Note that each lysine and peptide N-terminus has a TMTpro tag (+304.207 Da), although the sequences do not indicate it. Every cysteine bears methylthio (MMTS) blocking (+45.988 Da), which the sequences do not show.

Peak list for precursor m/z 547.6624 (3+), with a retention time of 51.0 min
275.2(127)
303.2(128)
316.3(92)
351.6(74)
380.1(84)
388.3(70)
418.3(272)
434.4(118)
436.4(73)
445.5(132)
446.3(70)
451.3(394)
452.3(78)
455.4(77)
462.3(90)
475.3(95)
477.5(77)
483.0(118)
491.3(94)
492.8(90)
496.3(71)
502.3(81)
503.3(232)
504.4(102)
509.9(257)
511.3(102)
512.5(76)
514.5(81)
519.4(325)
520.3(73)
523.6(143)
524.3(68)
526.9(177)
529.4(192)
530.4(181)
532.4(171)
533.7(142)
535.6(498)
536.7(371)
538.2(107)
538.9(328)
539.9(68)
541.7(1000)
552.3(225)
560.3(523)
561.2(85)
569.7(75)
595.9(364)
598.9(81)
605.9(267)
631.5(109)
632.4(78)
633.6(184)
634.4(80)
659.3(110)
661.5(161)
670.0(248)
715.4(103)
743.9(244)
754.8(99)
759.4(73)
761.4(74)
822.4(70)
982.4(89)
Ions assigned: 451.3 y1, 552.3 y2, 519.4 b2, 761.4 b4, 509.9 b6^2, 595.9 b8^2, 434.4 y1-NH3, 496.3 y6-H2O^2, 491.3 a2, 541.7 precursor-H2O^3, 452.3 y1 isotope, 520.3 b2 isotope
ID: TIIEEQATK (0.98)
Formula: C60[13C]14H127N13[15N]4O23
Mass error: +0.7 ppm
Source protein: Nuclear receptor-binding factor 2 (NRBF2, Q96F24)
Residues: 166-174
Neutral mass: 1639.965 Da
Order not shown by the fragments: T1-I2, I3-E4, E5-Q6

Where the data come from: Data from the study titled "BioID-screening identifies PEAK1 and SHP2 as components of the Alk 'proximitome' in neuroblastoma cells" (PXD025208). The specimen is from Homo sapiens. Streptavidin pull-down of biotinylated proteins, on-bead LysC/trypsin digestion, TMTpro 16-plex labelling, high-pH reversed-phase fractionation into 5 fractions; nanoLC C18 on Orbitrap Fusion Lumos, SPS-MS3 reporter quantitation. Conditions of this sample: strain: neuroblastoma cell line expressing inducible ALK-BirA*; material: cells; extract: streptavidin pull-down of biotinylated proteins. The protease used was trypsin. Acquired on Orbitrap Fusion Lumos with CID. MS2 resolution: low (0.5 m/z tolerance).